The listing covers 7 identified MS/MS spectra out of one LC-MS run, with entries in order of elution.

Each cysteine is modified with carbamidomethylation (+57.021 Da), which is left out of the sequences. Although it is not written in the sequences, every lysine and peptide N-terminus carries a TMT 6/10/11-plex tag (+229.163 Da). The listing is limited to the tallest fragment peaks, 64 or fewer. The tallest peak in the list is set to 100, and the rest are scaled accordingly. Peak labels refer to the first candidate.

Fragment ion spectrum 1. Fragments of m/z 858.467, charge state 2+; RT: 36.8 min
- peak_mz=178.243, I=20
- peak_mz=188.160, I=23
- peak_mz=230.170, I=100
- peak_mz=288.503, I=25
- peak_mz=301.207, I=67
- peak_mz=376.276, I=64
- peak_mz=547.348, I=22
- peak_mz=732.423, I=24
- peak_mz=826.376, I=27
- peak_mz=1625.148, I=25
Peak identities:
ion	m/z
y(1) +K	376.28
b(1) +A	301.21
b(3) +FV	547.35
b(5) +GQ	732.42
whole tag	230.17
Top candidate: AFVGQTFTSGDK - 90%
Matched intensity: 70% | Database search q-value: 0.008 | Source protein: Phosphoglucomutase-1 (pgm1, Q7SXW7) | Taxon: Danio rerio

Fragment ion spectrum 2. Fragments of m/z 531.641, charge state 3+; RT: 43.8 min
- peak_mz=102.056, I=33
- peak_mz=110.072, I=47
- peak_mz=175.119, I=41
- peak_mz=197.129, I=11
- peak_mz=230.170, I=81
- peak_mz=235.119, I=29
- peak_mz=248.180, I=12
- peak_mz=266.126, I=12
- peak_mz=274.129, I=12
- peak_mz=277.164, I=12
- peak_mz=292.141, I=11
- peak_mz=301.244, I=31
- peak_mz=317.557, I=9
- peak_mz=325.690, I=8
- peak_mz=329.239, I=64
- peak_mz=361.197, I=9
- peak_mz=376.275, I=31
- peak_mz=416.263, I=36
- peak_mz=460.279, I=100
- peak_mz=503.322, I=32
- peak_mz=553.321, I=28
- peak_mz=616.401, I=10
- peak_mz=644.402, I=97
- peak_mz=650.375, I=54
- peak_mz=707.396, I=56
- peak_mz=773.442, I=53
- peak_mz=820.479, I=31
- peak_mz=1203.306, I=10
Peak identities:
ion	m/z
y(1) +R	175.12
y(3) +QI	416.26
y(4) +H	553.32
y(4)²⁺	277.16
y(5) +P	650.38
y(5)²⁺	325.69
y(6) +G	707.40
y(7) +L	820.48
b(1) +V	329.24
b(2) +M	460.28
b(4) +AL	644.40
b(5) +E	773.44
a(1)	301.24
a(3)	503.32
internal-PH	235.12
internal-HQ	266.13
internal-GPH	292.14
imm E	102.06
imm H	110.07
whole tag	230.17
Top candidate: VMALELGPHQIR - 99%
Matched intensity: 89% | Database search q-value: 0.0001 | Source protein: L-xylulose reductase isoform X1 (dcxr, A0AC58GVH4) | Taxon: Danio rerio

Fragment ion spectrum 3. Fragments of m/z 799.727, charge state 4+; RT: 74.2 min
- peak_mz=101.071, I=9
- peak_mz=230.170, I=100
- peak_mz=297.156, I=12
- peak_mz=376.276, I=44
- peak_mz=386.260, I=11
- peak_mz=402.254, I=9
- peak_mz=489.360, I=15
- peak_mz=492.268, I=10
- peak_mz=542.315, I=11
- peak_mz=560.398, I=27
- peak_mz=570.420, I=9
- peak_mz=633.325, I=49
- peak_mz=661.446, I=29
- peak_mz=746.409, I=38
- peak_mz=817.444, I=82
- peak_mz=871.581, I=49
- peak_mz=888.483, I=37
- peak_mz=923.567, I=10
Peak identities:
ion	m/z
y(1) +K	376.28
y(2) +L	489.36
y(3) +A	560.40
y(4) +T	661.45
y(6) +PL	871.58
b(2) +TA	402.25
b(4) +AC	633.33
b(5) +L	746.41
b(6) +A	817.44
b(7) +A	888.48
internal-PAQ	297.16
internal-VLK	570.42
imm Q	101.07
whole tag	230.17
Top candidate: TAACLAAGNTVVLKPAQVTPLTALK - 90%
Matched intensity: 93% | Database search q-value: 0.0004 | Source protein: 10-formyltetrahydrofolate dehydrogenase (aldh1l1, E3NZ06) | Taxon: Danio rerio

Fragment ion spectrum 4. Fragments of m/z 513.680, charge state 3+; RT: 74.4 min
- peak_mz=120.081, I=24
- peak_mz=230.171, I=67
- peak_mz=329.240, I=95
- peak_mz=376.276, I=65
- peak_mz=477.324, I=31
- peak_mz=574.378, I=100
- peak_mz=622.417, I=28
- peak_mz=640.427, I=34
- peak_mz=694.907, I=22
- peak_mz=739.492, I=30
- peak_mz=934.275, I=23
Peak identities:
ion	m/z
y(1) +K	376.28
y(2) +T	477.32
y(3) +P	574.38
b(1) +V	329.24
b(4) +PIT	640.43
b(5) +V	739.49
b(4)-H2O	622.42
whole tag	230.17
Top candidate: VPITVIIPTK - 99%
Matched intensity: 87% | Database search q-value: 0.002 | Source protein: Tripeptidyl-peptidase 2 (tpp2, R4GDQ0) | Taxon: Danio rerio

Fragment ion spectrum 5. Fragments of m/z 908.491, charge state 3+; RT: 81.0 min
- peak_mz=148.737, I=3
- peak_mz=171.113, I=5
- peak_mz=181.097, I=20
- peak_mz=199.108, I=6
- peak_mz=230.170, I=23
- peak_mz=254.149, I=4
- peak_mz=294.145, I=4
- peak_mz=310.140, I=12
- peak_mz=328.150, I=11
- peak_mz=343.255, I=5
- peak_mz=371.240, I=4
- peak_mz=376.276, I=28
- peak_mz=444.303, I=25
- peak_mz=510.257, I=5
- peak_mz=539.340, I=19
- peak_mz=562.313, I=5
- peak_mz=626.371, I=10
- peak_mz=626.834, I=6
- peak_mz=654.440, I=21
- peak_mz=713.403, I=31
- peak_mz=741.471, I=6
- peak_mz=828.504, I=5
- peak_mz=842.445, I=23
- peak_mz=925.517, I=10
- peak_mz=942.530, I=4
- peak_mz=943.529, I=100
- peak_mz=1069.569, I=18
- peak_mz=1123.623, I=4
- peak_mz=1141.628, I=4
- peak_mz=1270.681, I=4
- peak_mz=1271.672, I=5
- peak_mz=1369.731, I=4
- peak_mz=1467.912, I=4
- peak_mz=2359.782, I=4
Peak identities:
ion	m/z
y(1) +K	376.28
y(2) +Y	539.34
y(3) +S	626.37
y(4) +S	713.40
y(5) +E	842.45
y(8) +GAV	1069.57
b(1) +L	343.26
b(2) +T	444.30
b(4) +PL	654.44
b(5) +S	741.47
b(6) +S	828.50
b(7) +D	943.53
b(9) +PT	1141.63
b(10) +E	1270.68
b(11) +V	1369.73
b(7)-H2O	925.52
b(9)-H2O	1123.62
internal-IG	171.11
internal-TP-H2O	181.10
internal-TP	199.11
internal-PTE-H2O	310.14
internal-PTE	328.15
whole tag	230.17
Top candidate: LTPLSSDPTEVTAIGAVESSYK - 99%
Matched intensity: 89% | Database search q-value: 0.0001 | Source protein: Pyruvate kinase (pklr, Q7SXK3) | Taxon: Danio rerio

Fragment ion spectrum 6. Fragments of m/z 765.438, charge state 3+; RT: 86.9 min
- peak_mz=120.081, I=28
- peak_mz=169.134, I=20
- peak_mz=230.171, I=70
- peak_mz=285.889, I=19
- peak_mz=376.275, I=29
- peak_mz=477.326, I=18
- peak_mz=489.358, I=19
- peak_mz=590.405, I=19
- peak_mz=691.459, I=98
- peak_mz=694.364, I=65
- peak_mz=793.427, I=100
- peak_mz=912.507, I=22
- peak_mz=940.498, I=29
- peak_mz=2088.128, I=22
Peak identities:
ion	m/z
y(1) +K	376.28
y(2) +T	477.33
y(3) +I	590.41
y(4) +T	691.46
b(4)	694.36
b(5) +V	793.43
b(6) +F	940.50
a(6)	912.51
imm F	120.08
whole tag	230.17
Top candidate: SFTEVFIQEPPVTITK - 90%
Matched intensity: 86% | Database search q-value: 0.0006 | Source protein: Myosin binding protein Ca isoform X1 (mybpc2a, A0A0R4IGP9) | Taxon: Danio rerio

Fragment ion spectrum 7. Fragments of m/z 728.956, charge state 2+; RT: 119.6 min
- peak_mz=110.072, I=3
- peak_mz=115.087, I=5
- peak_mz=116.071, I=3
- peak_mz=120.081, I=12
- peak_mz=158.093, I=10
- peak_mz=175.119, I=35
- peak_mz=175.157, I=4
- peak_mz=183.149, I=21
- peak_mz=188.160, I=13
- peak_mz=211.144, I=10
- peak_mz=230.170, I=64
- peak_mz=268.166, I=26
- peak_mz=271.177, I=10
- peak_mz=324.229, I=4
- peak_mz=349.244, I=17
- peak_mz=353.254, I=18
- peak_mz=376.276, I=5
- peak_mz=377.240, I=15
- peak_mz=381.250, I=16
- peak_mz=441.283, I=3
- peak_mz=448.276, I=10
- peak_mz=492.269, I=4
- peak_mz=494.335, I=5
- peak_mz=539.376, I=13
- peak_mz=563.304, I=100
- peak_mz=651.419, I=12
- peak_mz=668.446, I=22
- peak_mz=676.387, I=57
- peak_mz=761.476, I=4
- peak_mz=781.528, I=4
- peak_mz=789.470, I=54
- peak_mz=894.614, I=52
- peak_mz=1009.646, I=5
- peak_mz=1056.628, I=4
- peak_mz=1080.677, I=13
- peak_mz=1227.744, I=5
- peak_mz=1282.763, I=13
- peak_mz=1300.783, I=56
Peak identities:
ion	m/z
y(1) +R	175.12
y(6)	668.45
y(7) +L	781.53
y(8) +I	894.61
y(9) +D	1009.65
y(10) +A	1080.68
b(1) +F	377.24
b(2) +A	448.28
b(3) +D	563.30
b(4) +I	676.39
b(5) +L	789.47
b(8) +PIG	1056.63
y(1)-NH3	158.09
y(2)-NH3	271.18
y(4)-NH3	441.28
y(6)-NH3	651.42
a(1)	349.24
a(5)	761.48
internal-LP-CO	183.15
internal-LP	211.14
internal-PIG	268.17
internal-ILP	324.23
internal-LPIG	381.25
internal-PIGLL	494.34
imm F	120.08
whole tag	230.17
Top candidate: FADILPIGLLR - 99%
Matched intensity: 81% | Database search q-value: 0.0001 | Source protein: Cytochrome P450 2K22 (cyp2k22, A0AC58J0Y3) | Taxon: Danio rerio

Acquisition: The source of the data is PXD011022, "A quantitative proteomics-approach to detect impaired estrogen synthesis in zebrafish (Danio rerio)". Species: Danio rerio. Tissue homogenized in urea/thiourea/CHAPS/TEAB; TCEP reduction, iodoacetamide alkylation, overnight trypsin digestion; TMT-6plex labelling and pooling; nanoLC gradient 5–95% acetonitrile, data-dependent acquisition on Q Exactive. Conditions of this sample: material: liver; time: 21 days exposure. Digest: trypsin. Tandem mass spectra were obtained on Q Exactive.